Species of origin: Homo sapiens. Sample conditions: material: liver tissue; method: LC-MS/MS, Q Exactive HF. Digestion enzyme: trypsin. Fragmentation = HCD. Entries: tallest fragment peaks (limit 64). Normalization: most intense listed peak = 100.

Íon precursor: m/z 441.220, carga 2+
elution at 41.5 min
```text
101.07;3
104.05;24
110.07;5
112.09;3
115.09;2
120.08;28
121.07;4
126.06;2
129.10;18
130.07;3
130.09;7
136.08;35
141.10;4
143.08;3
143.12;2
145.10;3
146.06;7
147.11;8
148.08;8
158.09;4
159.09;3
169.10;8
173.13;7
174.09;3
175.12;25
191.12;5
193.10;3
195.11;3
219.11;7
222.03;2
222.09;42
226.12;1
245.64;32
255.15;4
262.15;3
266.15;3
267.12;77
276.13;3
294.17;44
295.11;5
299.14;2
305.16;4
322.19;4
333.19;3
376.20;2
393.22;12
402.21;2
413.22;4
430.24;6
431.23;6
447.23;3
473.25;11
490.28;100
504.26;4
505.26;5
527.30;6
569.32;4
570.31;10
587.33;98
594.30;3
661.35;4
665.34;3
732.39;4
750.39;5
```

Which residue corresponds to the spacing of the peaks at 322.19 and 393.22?
Here the gap is 71.03, a match for alanine (A) with its residue mass of 71.04.

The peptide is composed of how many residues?
7 residues in total.

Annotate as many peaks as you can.
175.12 (y1+); 322.19 (y2+); 393.22 (y3+); 490.28 (y4+); 245.64 (y4++); 587.33 (y5+); 294.17 (y5++); 750.39 (y6+); 295.11 (b2+); 158.09 (y1-NH3+); 305.16 (y2-NH3+); 376.20 (y3-NH3+); 473.25 (y4-NH3+); 570.31 (y5-NH3+); 267.12 (a2+); 141.10 (PA-CO internal); 169.10 (PA internal); 191.12 (AF-CO internal); 195.11 (PP internal); 219.11 (AF internal); 266.15 (PPA internal); 413.22 (PPAF internal); 104.05 (imm(M)); 112.09 (imm(R-NH3)); 120.08 (imm(F)); 136.08 (imm(Y))

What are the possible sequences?
MYPPAFR
Match confidence: 99%